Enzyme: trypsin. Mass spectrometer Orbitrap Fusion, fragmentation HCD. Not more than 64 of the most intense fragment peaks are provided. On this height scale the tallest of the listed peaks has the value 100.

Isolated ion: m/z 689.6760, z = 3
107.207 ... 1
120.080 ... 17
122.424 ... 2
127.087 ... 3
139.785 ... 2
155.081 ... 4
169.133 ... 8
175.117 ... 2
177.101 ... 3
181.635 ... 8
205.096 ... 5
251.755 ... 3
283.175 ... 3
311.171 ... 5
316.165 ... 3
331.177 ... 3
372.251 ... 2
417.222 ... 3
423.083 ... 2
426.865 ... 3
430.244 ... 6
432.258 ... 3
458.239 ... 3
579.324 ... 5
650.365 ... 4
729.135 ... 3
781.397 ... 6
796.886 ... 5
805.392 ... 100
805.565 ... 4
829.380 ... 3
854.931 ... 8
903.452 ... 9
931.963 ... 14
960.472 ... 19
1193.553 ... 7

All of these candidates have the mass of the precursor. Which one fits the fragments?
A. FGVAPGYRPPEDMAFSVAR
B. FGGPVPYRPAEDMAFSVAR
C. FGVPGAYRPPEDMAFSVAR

Option B.

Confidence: 99%
Peak annotations:
y1 +R 175.12
y4 +SVA 432.26
y5 +F 579.32
y6 +A 650.37
y7 +M 781.40
y11 1193.55
y14(2+) +PYR 805.39
y15(2+) +V 854.93
y16(2+) +P 903.45
y17(2+) +G 931.96
y18(2+) +G 960.47
b2 +FG 205.10
b5 +GPV 458.24
y14-NH3(2+) 796.89
a2 177.10
a5 430.24
internal GP-CO 127.09
internal GP 155.08
internal GGPV 311.17
internal PYR 417.22
immonium F 120.08